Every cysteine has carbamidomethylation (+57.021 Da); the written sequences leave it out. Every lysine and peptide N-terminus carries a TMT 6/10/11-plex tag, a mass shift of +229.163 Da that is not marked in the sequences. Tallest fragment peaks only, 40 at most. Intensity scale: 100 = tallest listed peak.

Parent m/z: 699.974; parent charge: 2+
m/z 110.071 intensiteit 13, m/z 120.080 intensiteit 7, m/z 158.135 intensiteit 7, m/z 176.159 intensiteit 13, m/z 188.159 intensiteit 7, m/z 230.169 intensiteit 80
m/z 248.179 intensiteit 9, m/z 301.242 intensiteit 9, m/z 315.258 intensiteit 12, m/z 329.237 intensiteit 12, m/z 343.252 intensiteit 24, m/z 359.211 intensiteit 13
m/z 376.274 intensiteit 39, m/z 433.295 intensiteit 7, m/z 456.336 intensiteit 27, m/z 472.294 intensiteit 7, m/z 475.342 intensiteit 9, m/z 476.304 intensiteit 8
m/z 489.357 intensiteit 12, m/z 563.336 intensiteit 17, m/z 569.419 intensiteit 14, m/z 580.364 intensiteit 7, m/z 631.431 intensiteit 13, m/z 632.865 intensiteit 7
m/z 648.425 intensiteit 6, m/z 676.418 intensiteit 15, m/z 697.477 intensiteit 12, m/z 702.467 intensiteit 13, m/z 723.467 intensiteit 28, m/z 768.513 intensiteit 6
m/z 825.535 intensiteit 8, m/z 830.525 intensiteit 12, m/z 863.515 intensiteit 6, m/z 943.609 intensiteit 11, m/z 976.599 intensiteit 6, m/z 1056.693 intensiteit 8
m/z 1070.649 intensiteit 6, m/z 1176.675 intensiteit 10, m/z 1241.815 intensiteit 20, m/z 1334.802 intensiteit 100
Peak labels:
| m/z | ion |
|---|---|
| 230.169 | cleaved tag |
| 315.258 | a1 |
| 343.252 | b1 |
| 376.274 | y1 |
| 456.336 | b2 |
| 475.342 | y2 |
| 569.419 | b3 |
| 631.431 | y4 |
| 697.477 | b4 |
| 702.467 | y5 |
| 768.513 | b5 |
| 825.535 | b6 |
| 830.525 | y6 |
| 943.609 | y7 |
| 1056.693 | y8 |
Proposed sequence: LLIQAGVVK 0.99
Elemental formula: C60[13C]8H121N13[15N]2O15; Monoisotopic mass: 1397.9376 Da; Matched intensity: 45%; From protein: dCMP deaminase (NEMVEDRAFT_v1g198805, A7RLD8); Taxon: Nematostella vectensis; Measured neutral mass: 1397.933 Da

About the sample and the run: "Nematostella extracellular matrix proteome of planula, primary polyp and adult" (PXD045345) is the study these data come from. The sample comes from Nematostella vectensis. Experimental condition: material: decellularized mesoglea (extracellular matrix). enzyme=trypsin. Measurements were performed with Q Exactive as the instrument.